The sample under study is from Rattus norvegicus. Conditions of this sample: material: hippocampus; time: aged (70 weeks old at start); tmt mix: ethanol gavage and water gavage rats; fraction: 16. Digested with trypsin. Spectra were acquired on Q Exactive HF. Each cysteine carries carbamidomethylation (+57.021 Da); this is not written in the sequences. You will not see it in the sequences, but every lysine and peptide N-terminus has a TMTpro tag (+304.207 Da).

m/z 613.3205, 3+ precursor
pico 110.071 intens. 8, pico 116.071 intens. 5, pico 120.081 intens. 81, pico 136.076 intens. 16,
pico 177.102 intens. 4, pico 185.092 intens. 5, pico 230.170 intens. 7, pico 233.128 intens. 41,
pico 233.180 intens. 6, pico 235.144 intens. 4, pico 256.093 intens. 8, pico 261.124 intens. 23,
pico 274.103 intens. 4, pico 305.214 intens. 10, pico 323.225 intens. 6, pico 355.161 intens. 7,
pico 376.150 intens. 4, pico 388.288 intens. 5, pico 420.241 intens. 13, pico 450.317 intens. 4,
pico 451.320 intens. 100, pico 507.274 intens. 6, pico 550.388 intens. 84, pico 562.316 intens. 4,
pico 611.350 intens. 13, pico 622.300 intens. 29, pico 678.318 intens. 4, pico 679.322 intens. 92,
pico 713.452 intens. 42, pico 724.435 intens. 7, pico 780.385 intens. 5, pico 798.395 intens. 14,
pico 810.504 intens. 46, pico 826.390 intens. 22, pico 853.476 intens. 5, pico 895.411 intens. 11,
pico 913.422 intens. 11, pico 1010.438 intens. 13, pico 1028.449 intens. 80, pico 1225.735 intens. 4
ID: DSN(+0.98)GFSDPYVK
Confidence: near certain
Lower-ranked matches: -
Formula: C70[13C]14H126N14[15N]4O27; Theoretical neutral mass: 1836.9391 Da; Error: +0.3 ppm; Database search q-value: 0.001; Source protein: Synaptotagmin-3 (Syt3, P40748); Precursor neutral mass: 1836.940 Da; Order not shown by the fragments: none
Annotated peaks: 120.081 [immonium F]; 136.076 [immonium Y]; 233.128 [PY-CO internal]; 261.124 [PY internal]; 305.214 [cleaved tag]; 376.150 [DPY internal]; 420.241 [b1]; 451.320 [y1]; 507.274 [b2]; 550.388 [y2]; 622.300 [b3]; 679.322 [b4]; 713.452 [y3]; 798.395 [a5]; 810.504 [y4]; 826.390 [b5]; 895.411 [b6-H2O]; 913.422 [b6]; 1010.438 [b7-H2O]; 1028.449 [b7]